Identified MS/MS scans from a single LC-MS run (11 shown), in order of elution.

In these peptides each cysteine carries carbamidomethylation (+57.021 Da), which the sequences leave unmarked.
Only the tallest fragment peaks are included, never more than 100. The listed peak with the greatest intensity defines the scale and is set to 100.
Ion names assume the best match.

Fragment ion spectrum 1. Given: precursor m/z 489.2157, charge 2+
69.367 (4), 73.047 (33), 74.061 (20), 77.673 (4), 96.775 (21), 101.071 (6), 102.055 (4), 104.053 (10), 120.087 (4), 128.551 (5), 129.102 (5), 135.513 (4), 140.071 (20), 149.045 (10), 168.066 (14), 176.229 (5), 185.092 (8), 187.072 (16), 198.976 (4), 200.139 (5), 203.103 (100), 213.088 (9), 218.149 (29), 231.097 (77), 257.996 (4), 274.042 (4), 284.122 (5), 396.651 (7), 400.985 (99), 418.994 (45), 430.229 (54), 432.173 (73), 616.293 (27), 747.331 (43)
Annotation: y2 +AK 218.149 | y4 +PD 430.229 | y6 +GE 616.293 | y7 +M 747.331 | b2 +TE 231.097 | y1-H2O 129.102 | y2-H2O 200.139 | b2-H2O 213.088 | a1 74.061 | a2 203.103 | int(GE) 187.072 | int(GEP) 284.122 | immonium E 102.055 | immonium M 104.053
Peptide: TEMGEPDAK
Confidence in the match: firm
Could also be: nothing close

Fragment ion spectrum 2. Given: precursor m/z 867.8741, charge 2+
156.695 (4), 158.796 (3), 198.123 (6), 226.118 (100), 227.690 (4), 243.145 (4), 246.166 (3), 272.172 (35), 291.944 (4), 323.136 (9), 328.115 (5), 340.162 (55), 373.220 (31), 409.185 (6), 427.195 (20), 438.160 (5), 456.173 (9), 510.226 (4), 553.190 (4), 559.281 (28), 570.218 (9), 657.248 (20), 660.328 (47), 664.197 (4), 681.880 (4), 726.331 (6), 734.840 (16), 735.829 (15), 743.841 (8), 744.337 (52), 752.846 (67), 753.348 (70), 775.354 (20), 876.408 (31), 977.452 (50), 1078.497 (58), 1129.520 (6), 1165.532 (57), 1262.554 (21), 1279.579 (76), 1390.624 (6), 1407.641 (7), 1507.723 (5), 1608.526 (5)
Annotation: y2 +PR 272.172 | y3 +T 373.220 | y5 +GE 559.281 | y6 +T 660.328 | y7 +D 775.354 | y8 +T 876.408 | y9 +T 977.452 | y10 +T 1078.497 | y11 +S 1165.532 | y12 +N 1279.579 | y13 +Q 1407.641 | y14++ +P 752.846 | b3 +DDP 328.115 | b4 +Q 456.173 | b5 +N 570.218 | b6 +S 657.248 | y12-NH3 1262.554 | y13-NH3 1390.624 | y14-H2O++ 743.841 | y14-NH3++ 744.337 | b4-H2O 438.160 | b5-NH3 553.190 | int(PQ-CO) 198.123 | int(PQ) 226.118 | int(PQN) 340.162 | int(PQNS) 427.195 | y14++ isotope 753.348
Peptide: DDPQNSTTTDTGETPR
Confidence in the match: firm
Could also be: nothing close

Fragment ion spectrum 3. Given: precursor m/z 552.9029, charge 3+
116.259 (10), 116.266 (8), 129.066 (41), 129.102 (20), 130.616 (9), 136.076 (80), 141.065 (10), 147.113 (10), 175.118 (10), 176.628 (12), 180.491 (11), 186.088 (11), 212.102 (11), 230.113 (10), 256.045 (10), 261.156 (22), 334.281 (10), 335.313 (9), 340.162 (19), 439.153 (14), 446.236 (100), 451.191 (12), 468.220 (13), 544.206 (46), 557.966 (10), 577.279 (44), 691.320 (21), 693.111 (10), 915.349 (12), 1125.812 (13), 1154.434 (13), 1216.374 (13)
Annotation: y1 +K 147.113 | y2 +N 261.156 | y4 +GQ 446.236 | y5 +M 577.279 | y6 +N 691.320 | b2 +GA 129.066 | y1-H2O 129.102 | y10-NH3 1154.434 | b5-H2O 340.162 | b6-H2O 468.220 | int(GQ) 186.088 | int(TQ-H2O) 212.102 | int(TQ) 230.113 | immonium Y 136.076
Peptide: GAAGTQYDDSNMGQNK
Confidence in the match: good
Could also be: nothing close

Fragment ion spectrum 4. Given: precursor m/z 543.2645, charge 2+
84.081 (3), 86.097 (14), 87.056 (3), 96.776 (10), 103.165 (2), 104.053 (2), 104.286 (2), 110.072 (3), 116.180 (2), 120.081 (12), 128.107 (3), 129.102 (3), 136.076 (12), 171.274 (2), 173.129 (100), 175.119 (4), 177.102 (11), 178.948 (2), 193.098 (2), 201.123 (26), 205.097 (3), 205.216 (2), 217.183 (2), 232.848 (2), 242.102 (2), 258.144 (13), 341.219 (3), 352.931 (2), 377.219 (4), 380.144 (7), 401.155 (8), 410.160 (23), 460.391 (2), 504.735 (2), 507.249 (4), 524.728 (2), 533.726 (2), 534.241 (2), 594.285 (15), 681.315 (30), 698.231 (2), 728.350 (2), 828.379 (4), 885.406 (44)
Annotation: y1 +R 175.119 | y5 507.249 | y6 +S 594.285 | y7 +S 681.315 | y8 +F 828.379 | y9 +G 885.406 | b2 +SI 201.123 | b3 +G 258.144 | a2 173.129 | int(GF-CO) 177.102 | int(GF) 205.097 | immonium L/I 86.097 | immonium F 120.081
Peptide: SIGFSSSSTGR
Confidence in the match: firm
Could also be: nothing close

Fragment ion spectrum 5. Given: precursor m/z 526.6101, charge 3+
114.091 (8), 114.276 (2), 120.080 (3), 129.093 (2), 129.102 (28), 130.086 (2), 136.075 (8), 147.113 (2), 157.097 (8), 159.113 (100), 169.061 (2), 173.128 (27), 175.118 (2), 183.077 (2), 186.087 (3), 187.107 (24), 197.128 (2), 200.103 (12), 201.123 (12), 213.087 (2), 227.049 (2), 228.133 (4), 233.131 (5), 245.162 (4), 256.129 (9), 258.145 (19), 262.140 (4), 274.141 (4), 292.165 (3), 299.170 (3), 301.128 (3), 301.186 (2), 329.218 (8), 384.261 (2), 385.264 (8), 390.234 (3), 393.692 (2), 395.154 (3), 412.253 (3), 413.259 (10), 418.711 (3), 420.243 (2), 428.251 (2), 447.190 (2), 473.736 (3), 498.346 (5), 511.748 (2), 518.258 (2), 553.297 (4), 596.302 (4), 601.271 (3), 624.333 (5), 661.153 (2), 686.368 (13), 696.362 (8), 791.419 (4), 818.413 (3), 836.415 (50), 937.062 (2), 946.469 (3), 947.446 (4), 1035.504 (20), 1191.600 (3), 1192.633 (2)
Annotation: y1 +K 147.113 | y2 +D 262.140 | y3 +K 390.234 | y4 +Y 553.297 | y5 +A 624.333 | y7 +PD 836.415 | y7++ 418.711 | y9 +AQ 1035.504 | y9++ 518.258 | y11 +GV 1191.600 | y11++ 596.302 | y13++ +SL 696.362 | b2 +SV 187.107 | b3 +S 274.141 | y1-H2O 129.102 | y1-NH3 130.086 | y8-H2O 946.469 | y8-NH3 947.446 | y8-H2O++ 473.736 | b3-H2O 256.129 | a2 159.113 | int(GV) 157.097 | int(SL-CO) 173.128 | int(AQ) 200.103 | int(SL) 201.123 | int(PD) 213.087 | int(GVA) 228.133 | int(SLG) 258.145 | int(YK) 292.165 | int(VAQ) 299.170 | int(PDAY) 447.190 | immonium Y 136.075
Peptide: SVSLGVAQPDAYKDK
Confidence in the match: firm
Could also be: nothing close

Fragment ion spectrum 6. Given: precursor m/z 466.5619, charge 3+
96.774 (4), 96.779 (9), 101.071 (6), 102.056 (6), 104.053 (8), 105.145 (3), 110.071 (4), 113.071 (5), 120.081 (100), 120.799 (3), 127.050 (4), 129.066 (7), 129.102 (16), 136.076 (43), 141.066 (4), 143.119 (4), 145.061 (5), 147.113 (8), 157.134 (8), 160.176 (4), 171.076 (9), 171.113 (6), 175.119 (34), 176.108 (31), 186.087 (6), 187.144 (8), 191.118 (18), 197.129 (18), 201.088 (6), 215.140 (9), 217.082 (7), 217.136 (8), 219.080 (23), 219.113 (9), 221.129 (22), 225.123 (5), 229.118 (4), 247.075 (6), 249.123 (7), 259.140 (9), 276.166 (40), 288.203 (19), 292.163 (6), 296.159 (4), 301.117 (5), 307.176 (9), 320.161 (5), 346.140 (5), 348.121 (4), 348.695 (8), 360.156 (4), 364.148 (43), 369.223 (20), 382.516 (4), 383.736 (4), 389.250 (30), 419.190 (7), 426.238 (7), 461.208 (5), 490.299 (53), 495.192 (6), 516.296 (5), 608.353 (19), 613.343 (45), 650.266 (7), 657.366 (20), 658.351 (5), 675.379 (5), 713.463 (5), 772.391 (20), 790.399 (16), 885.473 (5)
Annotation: y1 +R 175.119 | y2 +T 276.166 | y3 +I 389.250 | y4 +T 490.299 | y6 +GQ 675.379 | y7 +D 790.399 | b2 +FT 249.123 | b3 +D 364.148 | b4 +M 495.192 | y2-NH3 259.140 | y6-H2O 657.366 | y6-NH3 658.351 | y7-H2O 772.391 | y8-H2O 885.473 | b3-H2O 346.140 | a2 221.129 | int(GQ) 186.087 | int(TI-CO) 187.144 | int(TI-H2O) 197.129 | int(TI) 215.140 | int(TD) 217.082 | int(DM-CO) 219.080 | int(ID) 229.118 | int(DM) 247.075 | int(TDM) 348.121 | int(DMI) 360.156 | int(TDMI) 461.208 | immonium Q 101.071 | immonium M 104.053 | immonium F 120.081
Peptide: FTDMIDGQTITR
Confidence in the match: firm
Could also be: nothing close

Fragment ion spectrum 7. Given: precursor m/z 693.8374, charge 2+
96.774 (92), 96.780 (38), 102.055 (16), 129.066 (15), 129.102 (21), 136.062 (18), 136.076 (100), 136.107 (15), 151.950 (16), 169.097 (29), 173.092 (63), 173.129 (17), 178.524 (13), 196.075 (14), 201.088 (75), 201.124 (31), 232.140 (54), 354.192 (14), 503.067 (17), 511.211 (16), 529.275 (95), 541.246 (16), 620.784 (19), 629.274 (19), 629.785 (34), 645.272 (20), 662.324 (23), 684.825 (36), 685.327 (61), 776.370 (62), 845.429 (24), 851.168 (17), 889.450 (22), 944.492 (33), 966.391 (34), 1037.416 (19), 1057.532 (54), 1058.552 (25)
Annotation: y2 +GR 232.140 | y6 662.324 | y7 +N 776.370 | y8 +L 889.450 | y10 +PA 1057.532 | y10++ 529.275 | b2 +AE 201.088 | a2 173.092 | parent-H2O++ 684.825 | parent-NH3++ 685.327 | int(PA) 169.097 | immonium E 102.055
Peptide: AEEPALNMLADGR
Confidence in the match: firm
Could also be: nothing close

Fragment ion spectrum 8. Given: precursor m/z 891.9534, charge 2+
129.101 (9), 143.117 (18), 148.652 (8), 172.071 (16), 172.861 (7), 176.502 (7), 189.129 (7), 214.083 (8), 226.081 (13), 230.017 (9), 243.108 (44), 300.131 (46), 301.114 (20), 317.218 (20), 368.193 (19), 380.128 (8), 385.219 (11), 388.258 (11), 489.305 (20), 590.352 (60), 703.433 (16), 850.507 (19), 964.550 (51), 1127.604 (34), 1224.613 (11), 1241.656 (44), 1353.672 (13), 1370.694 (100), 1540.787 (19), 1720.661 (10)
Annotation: y3 +GLK 317.218 | y4 +A 388.258 | y5 +T 489.305 | y6 +T 590.352 | y7 +I 703.433 | y8 +F 850.507 | y9 +N 964.550 | y10 +Y 1127.604 | y11 +N 1241.656 | y12 +E 1370.694 | y14 +GI 1540.787 | b2 +NG 172.071 | b3 +A 243.108 | b4 +G 300.131 | y1-H2O 129.101 | y11-NH3 1224.613 | y12-NH3 1353.672 | b3-NH3 226.081
Peptide: NGAGIENYNFITTAGLK
Confidence in the match: firm
Could also be: nothing close

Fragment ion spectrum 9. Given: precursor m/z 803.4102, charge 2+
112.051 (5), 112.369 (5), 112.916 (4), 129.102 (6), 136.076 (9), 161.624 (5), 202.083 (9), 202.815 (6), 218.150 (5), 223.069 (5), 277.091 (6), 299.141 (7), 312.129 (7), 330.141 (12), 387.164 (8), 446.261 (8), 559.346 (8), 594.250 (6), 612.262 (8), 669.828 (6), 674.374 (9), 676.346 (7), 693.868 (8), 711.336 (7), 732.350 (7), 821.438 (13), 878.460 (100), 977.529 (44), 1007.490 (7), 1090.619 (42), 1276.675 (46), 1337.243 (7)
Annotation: y2 +AK 218.150 | y4 +DL 446.261 | y5 +I 559.346 | y6 +D 674.374 | y7 +F 821.438 | y8 +G 878.460 | y9 +V 977.529 | y10 +L 1090.619 | y12 +GE 1276.675 | b2 +NS 202.083 | b3 +Q 330.141 | b4 +G 387.164 | y1-H2O 129.102 | y13-H2O++ 693.868 | b3-H2O 312.129 | b6-NH3 612.262 | b7-NH3 711.336
Peptide: NSQGELVGFDIDLAK
Confidence in the match: firm
Could also be: nothing close

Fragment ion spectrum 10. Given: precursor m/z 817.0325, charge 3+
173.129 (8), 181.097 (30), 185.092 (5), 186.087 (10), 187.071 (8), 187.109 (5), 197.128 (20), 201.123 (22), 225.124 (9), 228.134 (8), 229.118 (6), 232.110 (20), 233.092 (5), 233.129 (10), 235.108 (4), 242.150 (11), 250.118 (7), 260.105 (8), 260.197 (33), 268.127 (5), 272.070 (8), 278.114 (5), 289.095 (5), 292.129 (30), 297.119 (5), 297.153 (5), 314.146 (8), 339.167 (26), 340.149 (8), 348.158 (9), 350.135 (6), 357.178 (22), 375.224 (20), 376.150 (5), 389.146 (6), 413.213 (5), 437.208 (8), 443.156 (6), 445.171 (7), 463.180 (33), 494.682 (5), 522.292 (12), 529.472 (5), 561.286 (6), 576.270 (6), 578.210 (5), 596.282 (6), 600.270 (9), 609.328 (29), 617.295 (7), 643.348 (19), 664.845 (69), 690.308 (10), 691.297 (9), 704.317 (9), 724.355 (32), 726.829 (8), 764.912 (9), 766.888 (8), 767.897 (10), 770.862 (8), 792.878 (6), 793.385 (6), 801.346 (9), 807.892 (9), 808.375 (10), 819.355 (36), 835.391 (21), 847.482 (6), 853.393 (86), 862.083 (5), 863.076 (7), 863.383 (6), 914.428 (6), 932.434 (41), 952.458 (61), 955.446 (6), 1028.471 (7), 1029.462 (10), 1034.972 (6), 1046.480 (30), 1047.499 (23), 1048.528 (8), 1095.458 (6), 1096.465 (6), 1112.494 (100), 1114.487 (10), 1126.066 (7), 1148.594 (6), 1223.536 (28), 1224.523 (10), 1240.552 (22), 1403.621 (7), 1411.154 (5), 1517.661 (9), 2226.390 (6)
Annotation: y2 +LK 260.197 | y3 +D 375.224 | y4 +F 522.292 | y5 +S 609.328 | y6 +D 724.355 | y7 +E 853.393 | y8 +V 952.458 | y9 +C 1112.494 | y10 +Q 1240.552 | y11 +Y 1403.621 | y12 +N 1517.661 | b2 +QL 242.150 | b3 +D 357.178 | b5 +PY 617.295 | b6 +S 704.317 | b7 +D 819.355 | b8 +L 932.434 | b9 +N 1046.480 | y7-H2O 835.391 | y9-NH3 1095.458 | y10-NH3 1223.536 | b2-NH3 225.124 | b3-H2O 339.167 | b3-NH3 340.149 | b4-NH3 437.208 | b5-NH3 600.270 | b7-H2O 801.346 | b8-H2O 914.428 | b9-H2O 1028.471 | b9-NH3 1029.462 | int(LD-CO) 201.123 | int(LN) 228.134 | int(LD) 229.118 | int(CV-CO) 232.110 | int(SF) 235.108 | int(NY-CO) 250.118 | int(CV) 260.105 | int(NY) 278.114 | int(QC) 289.095 | int(YQ) 292.129 | int(PYS) 348.158 | int(DSF) 350.135 | int(DPY) 376.150 | int(CVE) 389.146 | int(DPYS) 463.180 | int(PYSDL) 576.270 | int(PYSDLN) 690.308 | y9-NH3 isotope 1096.465
Peptide: QLDPYSDLNYQCVEDSFDLK
Confidence in the match: firm
Could also be: nothing close

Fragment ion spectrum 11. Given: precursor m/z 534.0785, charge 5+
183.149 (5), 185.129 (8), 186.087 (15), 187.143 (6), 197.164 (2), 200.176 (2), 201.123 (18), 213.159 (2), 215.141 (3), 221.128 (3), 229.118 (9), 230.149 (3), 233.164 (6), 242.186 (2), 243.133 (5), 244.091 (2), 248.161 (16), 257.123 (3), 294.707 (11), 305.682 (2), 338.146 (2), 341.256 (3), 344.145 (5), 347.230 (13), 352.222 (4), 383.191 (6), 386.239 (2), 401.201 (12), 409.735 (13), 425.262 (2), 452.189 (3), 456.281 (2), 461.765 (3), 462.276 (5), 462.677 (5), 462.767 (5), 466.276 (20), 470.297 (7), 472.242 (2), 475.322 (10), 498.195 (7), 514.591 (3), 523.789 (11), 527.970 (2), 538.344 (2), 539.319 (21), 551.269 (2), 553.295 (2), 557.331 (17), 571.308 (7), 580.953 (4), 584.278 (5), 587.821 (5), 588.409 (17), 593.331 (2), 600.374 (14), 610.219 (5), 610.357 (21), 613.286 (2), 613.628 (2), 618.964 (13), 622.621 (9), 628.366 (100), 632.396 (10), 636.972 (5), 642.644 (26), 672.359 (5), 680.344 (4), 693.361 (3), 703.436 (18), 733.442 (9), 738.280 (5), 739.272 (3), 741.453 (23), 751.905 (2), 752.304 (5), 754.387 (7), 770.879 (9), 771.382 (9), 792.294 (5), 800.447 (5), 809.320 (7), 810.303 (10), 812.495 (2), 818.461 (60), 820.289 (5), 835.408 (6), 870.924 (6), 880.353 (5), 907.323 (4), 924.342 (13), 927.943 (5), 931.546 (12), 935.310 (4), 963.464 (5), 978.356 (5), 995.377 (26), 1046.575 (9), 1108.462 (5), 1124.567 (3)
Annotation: y2 +TK 248.161 | y3 +V 347.230 | y4 +K 475.322 | y5 +L 588.409 | y5++ 294.707 | y6 +D 703.436 | y6++ 352.222 | y7 +D 818.461 | y7++ 409.735 | y8 +I 931.546 | y8++ 466.276 | y9 +D 1046.575 | y9++ 523.789 | y11++ +GA 587.821 | y14++ +HND 770.879 | y15++ +E 835.408 | y16++ +A 870.924 | y16+++ 580.953 | y17++ +N 927.943 | y17+++ 618.964 | y18++ +A 963.464 | y18+++ 642.644 | y19+++ +I 680.344 | b3 +KVL 341.256 | b4 +E 470.297 | b5 +S 557.331 | b6 +A 628.366 | b7 +I 741.453 | b8 +A 812.495 | y2-H2O 230.149 | y7-H2O 800.447 | b5-H2O 539.319 | b6-H2O 610.357 | b6-H2O++ 305.682 | a2 200.176 | a6 600.374 | int(AI) 185.129 | int(AN) 186.087 | int(VT) 201.123 | int(VL) 213.159 | int(LE-CO) 215.141 | int(DI) 229.118 | int(LK) 242.186 | int(LE) 243.133 | int(DGA) 244.091 | int(ANA) 257.123 | int(AEH) 338.146 | int(DID) 344.145 | int(LESA) 401.201 | int(NAEH) 452.189 | int(DLKV) 456.281 | int(DDLK) 472.242 | y14++ isotope 771.382
Peptide: KVLESAIANAEHNDGADIDDLKVTK
Confidence in the match: firm
Could also be: nothing close

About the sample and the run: Species listed for the study: Escherichia coli and Bacillus subtilis subsp. subtilis 6051-HGW. The sample: strain: K12; material: cells; medium: M9 minimal medium with glucose; treatment: glucose-2-13C labeling; dose: 0% 13C2 glucose (natural abundance). The proteins had been digested by trypsin. The instrument was Q Exactive Plus, and the fragmentation method was HCD.